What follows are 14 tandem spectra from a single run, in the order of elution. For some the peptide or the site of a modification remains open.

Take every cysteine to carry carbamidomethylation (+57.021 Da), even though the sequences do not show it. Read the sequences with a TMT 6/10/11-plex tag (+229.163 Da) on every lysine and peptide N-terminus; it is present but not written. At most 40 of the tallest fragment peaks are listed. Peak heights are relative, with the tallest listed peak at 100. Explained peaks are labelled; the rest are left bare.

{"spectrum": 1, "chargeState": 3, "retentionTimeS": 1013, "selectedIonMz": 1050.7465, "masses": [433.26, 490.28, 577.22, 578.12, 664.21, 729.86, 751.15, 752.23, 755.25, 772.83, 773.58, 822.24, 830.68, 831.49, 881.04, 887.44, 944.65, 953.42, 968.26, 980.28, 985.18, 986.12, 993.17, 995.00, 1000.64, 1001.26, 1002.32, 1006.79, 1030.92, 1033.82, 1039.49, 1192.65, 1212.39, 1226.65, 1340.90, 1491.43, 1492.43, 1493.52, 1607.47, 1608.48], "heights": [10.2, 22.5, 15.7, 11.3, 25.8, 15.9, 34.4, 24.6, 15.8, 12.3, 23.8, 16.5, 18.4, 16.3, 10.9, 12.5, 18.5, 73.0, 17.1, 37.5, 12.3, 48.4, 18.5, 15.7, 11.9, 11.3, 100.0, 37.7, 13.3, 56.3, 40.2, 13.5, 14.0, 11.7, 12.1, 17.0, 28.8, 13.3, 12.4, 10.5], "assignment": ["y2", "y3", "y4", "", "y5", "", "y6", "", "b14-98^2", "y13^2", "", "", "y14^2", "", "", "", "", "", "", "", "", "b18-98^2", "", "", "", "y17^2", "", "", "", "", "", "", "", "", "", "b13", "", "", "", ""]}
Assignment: GGGAGGNS(+79.97)DS(+79.97)DNIDSTDCNSESSSGGK (very low); alternatively GGGAGGNS(+79.97)DSDNIDSTDCNSES(+79.97)SSGGK (very low); alternatively GGGAGGNS(+79.97)DSDNIDSTDCNS(+79.97)ESSSGGK (very low); alternatively GGGAGGNSDS(+79.97)DNIDSTDCNSES(+79.97)SSGGK (very low)
The site of the modification is ambiguous.
Measured neutral mass: 3149.218 Da

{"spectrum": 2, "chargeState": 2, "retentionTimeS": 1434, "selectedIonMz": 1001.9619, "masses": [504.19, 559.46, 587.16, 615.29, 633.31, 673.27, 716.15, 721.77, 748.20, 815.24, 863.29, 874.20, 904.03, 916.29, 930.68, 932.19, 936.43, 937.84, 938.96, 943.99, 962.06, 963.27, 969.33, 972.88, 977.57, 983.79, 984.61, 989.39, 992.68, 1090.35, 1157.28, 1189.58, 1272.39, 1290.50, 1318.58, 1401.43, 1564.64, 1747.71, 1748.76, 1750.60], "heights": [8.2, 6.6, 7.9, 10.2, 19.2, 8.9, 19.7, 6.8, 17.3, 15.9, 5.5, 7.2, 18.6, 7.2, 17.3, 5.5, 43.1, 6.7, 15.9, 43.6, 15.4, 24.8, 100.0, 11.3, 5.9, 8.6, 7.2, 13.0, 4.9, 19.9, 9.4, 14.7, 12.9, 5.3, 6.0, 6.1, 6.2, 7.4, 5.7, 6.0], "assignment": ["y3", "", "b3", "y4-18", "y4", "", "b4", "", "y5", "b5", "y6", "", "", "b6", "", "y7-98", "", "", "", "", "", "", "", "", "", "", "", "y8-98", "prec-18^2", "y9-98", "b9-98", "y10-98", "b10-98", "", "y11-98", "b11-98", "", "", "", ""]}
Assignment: GHYEVTGS(+79.97)DDEAGK (very high)
Modified residues: phosphorylation on S8 | Elemental formula: C76[13C]8H130N19[15N]2O33P | Measured neutral mass: 2001.909 Da

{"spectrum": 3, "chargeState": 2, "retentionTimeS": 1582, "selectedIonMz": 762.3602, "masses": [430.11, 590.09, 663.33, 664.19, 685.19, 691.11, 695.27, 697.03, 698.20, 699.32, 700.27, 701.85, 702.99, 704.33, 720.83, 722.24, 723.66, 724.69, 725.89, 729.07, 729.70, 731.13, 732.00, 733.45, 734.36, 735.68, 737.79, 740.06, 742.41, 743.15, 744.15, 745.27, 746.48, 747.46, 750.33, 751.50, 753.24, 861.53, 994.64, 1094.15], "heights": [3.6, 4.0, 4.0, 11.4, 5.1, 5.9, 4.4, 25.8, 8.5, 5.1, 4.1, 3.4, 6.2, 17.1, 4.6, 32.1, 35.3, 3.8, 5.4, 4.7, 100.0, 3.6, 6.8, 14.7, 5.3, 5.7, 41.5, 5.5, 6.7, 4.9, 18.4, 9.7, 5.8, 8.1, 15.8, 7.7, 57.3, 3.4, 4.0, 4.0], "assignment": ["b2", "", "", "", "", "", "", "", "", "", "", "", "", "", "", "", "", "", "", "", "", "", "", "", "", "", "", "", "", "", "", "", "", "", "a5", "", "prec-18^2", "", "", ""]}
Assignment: TVCSTYLQS(+79.97)R (very low); alternatively TVCS(+79.97)TYLQSR (very low); alternatively TVCST(+79.97)YLQSR (very low); alternatively TVCSTY(+79.97)LQSR (very low)
The site of the modification is ambiguous.
Measured neutral mass: 1522.706 Da

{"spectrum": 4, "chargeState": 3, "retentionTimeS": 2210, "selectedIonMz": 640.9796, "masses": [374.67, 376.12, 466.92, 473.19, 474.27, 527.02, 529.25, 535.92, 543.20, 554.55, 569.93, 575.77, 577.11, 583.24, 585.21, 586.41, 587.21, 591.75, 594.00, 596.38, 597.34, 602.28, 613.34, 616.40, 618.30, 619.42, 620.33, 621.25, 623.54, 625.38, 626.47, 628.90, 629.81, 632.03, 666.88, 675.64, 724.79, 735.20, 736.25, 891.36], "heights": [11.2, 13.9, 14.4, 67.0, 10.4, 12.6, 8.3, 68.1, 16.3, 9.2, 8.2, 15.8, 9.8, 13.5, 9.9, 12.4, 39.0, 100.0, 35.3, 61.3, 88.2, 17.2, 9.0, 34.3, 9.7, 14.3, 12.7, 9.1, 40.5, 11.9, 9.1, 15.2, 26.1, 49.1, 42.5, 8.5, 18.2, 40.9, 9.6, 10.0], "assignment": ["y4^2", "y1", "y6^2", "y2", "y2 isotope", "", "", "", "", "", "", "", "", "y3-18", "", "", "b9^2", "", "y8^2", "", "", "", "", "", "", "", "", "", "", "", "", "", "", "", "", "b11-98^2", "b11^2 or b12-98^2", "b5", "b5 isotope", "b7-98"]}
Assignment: VTSSMSS(+79.97)PSM(+15.99)QPK (low); alternatively VTSSMS(+79.97)SPSM(+15.99)QPK (very low); alternatively VTS(+79.97)SMSSPSM(+15.99)QPK (very low); alternatively VTSS(+79.97)MSSPSM(+15.99)QPK (very low)
The site of the modification is ambiguous.
Measured neutral mass: 1919.917 Da

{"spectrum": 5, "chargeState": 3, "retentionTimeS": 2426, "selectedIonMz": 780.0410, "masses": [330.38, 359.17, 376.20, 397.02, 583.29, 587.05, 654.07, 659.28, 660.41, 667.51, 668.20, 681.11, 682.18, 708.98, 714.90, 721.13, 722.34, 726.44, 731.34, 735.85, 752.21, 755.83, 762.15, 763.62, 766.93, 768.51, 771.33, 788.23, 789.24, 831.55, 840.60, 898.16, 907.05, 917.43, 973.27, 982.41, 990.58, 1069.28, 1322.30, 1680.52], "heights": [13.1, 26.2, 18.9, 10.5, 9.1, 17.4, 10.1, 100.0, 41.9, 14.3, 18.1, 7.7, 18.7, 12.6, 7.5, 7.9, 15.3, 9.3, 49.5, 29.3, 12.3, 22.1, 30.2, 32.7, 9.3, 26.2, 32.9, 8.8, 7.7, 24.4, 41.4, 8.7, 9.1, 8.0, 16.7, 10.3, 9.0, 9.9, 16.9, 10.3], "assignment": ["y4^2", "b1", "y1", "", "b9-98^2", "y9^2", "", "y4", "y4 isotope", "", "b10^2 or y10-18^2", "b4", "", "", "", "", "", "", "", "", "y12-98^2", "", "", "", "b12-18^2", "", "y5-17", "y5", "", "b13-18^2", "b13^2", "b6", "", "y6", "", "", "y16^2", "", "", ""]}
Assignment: EPPQGCST(+79.97)PASEEPSVK (moderate); alternatively EPPQGCS(+79.97)TPASEEPSVK (very low)
The site of the modification is ambiguous.
Measured neutral mass: 2337.101 Da

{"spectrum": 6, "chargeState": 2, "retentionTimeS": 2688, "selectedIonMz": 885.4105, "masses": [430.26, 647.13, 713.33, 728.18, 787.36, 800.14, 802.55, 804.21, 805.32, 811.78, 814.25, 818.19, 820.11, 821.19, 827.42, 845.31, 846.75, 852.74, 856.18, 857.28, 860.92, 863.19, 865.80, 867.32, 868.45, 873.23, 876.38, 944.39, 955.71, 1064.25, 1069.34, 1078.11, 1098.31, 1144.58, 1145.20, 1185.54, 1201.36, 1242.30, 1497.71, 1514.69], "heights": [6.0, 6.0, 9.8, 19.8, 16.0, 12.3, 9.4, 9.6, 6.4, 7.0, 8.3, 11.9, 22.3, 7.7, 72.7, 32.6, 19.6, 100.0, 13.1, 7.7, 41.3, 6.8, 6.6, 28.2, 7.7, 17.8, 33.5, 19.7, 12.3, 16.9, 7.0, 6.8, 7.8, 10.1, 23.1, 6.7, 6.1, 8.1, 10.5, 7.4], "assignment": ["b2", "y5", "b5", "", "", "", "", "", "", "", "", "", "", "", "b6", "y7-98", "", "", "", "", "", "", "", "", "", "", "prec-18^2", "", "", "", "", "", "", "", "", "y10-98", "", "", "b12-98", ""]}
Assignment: SLGPENS(+79.97)ETELER (high); alternatively SLGPENSET(+79.97)ELER (very low)
The site of the modification is ambiguous.
Modified residues: phosphorylation on S7 | Elemental formula: C67[13C]4H118N18[15N]O31P | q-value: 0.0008 | Measured neutral mass: 1768.806 Da

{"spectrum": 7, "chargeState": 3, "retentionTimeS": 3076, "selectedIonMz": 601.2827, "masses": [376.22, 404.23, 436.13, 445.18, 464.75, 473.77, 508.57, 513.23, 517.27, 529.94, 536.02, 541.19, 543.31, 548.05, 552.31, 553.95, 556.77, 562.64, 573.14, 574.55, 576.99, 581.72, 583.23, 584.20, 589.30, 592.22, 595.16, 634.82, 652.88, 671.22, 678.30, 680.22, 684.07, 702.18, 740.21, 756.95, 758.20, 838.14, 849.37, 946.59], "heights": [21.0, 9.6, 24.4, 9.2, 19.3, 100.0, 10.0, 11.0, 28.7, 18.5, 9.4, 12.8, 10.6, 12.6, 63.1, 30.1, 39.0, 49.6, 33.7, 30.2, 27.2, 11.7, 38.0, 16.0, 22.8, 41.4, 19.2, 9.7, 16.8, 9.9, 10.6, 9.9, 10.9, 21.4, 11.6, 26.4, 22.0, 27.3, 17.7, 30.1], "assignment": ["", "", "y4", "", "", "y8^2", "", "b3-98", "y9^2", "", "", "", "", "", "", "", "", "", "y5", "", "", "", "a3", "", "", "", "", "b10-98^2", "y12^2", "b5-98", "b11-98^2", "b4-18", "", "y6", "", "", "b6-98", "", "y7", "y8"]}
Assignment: TS(+79.97)LSASPFEHSSSR (moderate); alternatively T(+79.97)SLSASPFEHSSSR (very low); alternatively TSLS(+79.97)ASPFEHSSSR (very low)
The site of the modification is ambiguous.
Measured neutral mass: 1800.826 Da

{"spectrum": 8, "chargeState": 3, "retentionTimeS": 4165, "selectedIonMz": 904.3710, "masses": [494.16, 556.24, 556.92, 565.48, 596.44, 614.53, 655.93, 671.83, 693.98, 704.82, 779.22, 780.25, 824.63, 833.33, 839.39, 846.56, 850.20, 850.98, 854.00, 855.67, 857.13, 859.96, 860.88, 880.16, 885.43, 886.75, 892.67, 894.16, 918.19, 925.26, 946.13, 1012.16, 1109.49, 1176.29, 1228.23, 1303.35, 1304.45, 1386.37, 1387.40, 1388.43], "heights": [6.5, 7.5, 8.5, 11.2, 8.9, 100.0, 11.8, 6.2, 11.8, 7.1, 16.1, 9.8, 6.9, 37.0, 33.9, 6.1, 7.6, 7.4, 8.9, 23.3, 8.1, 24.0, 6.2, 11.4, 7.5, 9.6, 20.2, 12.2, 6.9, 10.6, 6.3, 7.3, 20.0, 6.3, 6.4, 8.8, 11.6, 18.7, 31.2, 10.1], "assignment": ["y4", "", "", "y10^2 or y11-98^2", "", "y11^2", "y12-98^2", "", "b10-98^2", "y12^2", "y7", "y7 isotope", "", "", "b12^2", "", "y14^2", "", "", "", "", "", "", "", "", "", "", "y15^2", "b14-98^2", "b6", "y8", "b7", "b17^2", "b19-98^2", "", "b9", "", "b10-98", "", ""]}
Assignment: GSDYSWSYQT(+79.97)PPSS(+79.97)PSTTMSR (low); alternatively GSDYSWSYQT(+79.97)PPS(+79.97)SPSTTMSR (very low); alternatively GSDYSWSYQTPPS(+79.97)S(+79.97)PSTTMSR (very low)
The site of the modification is ambiguous.
Measured neutral mass: 2710.091 Da

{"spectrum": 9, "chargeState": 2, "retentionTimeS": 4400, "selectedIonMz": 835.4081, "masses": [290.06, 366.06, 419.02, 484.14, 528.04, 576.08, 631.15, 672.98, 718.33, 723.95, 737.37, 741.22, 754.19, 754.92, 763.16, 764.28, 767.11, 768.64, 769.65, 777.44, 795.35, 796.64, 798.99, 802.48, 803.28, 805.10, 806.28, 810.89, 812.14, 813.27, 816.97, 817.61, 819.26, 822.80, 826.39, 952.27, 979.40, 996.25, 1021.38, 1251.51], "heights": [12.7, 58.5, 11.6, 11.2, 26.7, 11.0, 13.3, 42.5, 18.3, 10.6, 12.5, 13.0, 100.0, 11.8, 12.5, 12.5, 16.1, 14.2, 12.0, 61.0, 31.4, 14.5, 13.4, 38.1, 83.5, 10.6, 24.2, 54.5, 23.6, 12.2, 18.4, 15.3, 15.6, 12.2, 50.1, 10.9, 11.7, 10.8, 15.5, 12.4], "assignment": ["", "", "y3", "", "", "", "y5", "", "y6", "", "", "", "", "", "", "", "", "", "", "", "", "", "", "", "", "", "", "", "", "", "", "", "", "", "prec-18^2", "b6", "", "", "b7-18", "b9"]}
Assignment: S(+79.97)TELVLSPDM(+15.99)PR (moderate); alternatively ST(+79.97)ELVLSPDM(+15.99)PR (very low)
The site of the modification is ambiguous.
Measured neutral mass: 1668.802 Da

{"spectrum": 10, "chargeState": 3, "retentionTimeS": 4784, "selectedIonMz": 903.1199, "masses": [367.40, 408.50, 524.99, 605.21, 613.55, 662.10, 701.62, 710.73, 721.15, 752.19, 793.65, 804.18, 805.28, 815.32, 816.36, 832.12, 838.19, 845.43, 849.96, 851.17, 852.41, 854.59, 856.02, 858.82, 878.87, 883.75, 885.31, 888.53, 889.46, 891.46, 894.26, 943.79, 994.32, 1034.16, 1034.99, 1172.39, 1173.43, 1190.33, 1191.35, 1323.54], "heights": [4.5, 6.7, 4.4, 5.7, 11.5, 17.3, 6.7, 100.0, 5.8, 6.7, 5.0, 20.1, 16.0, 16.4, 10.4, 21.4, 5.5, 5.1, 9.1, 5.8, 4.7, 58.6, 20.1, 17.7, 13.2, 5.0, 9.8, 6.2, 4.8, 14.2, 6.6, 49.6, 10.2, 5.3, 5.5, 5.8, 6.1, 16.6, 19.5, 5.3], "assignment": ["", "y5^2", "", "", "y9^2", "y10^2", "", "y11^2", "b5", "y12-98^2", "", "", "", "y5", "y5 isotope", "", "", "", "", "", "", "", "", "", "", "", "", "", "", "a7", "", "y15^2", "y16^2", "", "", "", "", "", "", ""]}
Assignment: GAS(+79.97)PVTPSTT(+79.97)PPPPTDPQLTK (low); alternatively GAS(+79.97)PVT(+79.97)PSTTPPPPTDPQLTK (very low); alternatively GAS(+79.97)PVTPS(+79.97)TTPPPPTDPQLTK (very low); alternatively GAS(+79.97)PVTPST(+79.97)TPPPPTDPQLTK (very low)
The site of the modification is ambiguous.
Measured neutral mass: 2706.338 Da

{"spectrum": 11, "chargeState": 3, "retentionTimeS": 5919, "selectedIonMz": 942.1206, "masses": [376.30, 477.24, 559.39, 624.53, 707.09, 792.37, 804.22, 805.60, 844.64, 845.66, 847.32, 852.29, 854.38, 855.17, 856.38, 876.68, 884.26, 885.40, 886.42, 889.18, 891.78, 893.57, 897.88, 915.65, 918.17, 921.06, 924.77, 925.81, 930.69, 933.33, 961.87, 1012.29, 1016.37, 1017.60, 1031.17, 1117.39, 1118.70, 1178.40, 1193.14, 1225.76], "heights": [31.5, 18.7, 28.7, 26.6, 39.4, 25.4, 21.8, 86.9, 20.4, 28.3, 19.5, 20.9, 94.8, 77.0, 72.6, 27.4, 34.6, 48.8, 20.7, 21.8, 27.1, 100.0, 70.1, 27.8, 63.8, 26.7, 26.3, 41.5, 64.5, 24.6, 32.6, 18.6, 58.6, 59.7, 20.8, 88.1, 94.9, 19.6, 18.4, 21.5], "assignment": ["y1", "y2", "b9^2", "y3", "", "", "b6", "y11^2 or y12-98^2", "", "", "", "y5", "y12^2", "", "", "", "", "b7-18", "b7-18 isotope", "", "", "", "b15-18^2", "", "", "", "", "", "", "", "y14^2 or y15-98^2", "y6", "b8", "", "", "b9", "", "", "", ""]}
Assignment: LSSDATVLTPNTESS(+79.97)CDLM(+15.99)TK (low); alternatively LSSDATVLTPNTES(+79.97)SCDLM(+15.99)TK (low); alternatively LSSDATVLTPNT(+79.97)ESSCDLM(+15.99)TK (very low)
The site of the modification is ambiguous.
Measured neutral mass: 2823.340 Da

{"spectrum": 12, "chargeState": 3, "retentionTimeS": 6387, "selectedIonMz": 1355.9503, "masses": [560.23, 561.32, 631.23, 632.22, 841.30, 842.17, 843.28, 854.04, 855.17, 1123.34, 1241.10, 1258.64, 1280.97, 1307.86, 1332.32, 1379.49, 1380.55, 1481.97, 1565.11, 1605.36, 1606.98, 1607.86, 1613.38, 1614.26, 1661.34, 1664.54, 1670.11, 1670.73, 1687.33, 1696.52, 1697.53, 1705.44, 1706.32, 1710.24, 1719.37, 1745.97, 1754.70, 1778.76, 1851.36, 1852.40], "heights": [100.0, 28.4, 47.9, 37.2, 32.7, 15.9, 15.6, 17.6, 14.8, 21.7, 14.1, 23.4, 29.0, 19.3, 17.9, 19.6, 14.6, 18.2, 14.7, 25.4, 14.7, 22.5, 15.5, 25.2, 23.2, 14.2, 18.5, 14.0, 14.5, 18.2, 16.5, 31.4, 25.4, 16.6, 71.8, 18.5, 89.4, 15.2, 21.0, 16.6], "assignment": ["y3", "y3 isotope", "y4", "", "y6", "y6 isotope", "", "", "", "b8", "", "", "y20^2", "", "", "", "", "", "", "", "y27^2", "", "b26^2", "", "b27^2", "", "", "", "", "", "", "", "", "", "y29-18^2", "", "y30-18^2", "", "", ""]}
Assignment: YM(+15.99)AENPTAGVVQEEEEDNLEYDS(+79.97)DGNPIAPSK (low); alternatively YM(+15.99)AENPT(+79.97)AGVVQEEEEDNLEYDSDGNPIAPSK (very low)
The site of the modification is ambiguous.
Measured neutral mass: 4064.829 Da

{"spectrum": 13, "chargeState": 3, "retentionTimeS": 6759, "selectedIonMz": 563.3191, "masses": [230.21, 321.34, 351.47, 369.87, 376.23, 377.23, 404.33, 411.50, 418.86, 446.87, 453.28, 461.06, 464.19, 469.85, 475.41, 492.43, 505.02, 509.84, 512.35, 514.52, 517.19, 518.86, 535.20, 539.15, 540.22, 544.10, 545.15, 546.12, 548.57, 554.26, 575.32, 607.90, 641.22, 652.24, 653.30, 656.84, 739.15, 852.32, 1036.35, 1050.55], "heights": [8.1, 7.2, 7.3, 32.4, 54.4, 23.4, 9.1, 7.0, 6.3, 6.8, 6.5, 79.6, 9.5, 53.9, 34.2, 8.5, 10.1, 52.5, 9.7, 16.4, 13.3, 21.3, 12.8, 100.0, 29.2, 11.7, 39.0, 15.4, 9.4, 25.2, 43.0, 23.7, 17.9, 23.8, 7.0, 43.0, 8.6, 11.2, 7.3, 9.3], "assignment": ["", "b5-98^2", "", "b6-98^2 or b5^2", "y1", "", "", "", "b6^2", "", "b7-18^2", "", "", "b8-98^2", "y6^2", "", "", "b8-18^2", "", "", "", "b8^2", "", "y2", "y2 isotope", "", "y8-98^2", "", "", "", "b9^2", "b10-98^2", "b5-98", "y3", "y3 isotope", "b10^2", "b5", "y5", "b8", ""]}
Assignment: ATVS(+79.97)APSLLYK (low); alternatively AT(+79.97)VSAPSLLYK (low)
The site of the modification is ambiguous.
Measured neutral mass: 1686.935 Da

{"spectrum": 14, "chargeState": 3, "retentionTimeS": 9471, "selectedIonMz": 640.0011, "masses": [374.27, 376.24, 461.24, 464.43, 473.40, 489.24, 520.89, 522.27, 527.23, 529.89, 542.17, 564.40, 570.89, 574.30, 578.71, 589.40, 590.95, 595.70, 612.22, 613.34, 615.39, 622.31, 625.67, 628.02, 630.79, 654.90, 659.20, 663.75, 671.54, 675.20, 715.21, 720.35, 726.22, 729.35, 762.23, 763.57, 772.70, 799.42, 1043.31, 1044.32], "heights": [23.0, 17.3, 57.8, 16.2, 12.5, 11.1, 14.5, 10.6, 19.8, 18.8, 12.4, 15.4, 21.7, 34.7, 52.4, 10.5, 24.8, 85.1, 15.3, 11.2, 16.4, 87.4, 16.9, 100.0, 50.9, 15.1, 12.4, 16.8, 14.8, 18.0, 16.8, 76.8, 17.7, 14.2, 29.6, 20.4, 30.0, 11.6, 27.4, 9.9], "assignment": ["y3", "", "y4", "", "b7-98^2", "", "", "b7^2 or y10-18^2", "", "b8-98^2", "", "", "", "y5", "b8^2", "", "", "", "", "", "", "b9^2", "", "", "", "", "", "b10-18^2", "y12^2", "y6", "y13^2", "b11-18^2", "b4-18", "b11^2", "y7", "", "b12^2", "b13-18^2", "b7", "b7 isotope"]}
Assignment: LFSS(+79.97)LGELSTISAQR (low); alternatively LFS(+79.97)SLGELSTISAQR (low)
The site of the modification is ambiguous.
Measured neutral mass: 1916.981 Da

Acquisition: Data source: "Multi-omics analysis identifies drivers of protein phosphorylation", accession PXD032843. The sample is from Mus musculus. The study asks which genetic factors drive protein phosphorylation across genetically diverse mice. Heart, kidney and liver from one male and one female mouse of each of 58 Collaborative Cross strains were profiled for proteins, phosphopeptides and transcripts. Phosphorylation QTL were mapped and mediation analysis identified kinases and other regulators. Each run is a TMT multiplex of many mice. The proteins were cleaved with trypsin. Method used for fragmentation: CID. Fragments were measured at unit resolution, so match them within 0.5 m/z.